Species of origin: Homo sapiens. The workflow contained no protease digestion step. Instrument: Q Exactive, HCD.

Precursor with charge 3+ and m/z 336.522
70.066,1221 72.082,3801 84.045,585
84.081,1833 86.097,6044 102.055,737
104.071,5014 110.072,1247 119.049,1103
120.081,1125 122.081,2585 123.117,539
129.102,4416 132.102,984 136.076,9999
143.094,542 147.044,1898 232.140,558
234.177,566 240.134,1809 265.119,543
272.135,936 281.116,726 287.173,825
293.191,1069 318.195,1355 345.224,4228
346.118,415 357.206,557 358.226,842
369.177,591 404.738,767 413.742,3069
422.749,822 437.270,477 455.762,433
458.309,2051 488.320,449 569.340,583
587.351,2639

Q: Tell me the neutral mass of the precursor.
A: Computed: 1006.544 Da. Method: (m/z − 1.00728) × 3.

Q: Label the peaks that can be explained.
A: y1 +L 132.102; y3 +GR 345.224; y4 +L 458.309; y5 +E 587.351; y6(2+) +K 358.226; y7(2+) +E 422.749; y5-H2O 569.340; y7-H2O(2+) 413.742; a2 265.119; immonium E-H2O 84.045; immonium K-NH3 84.081; immonium L/I 86.097; immonium E 102.055; immonium Y 136.076

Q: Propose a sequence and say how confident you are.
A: YEKELGRL (confident)

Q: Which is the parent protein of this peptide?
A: Interferon-induced protein with tetratricopeptide repeats 3 (IFIT3, O14879), residues 438 to 445.

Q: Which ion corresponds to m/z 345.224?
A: The peak at m/z 345.224 is assigned to y3, which represents the last 3 residues (GRL), charge 1+.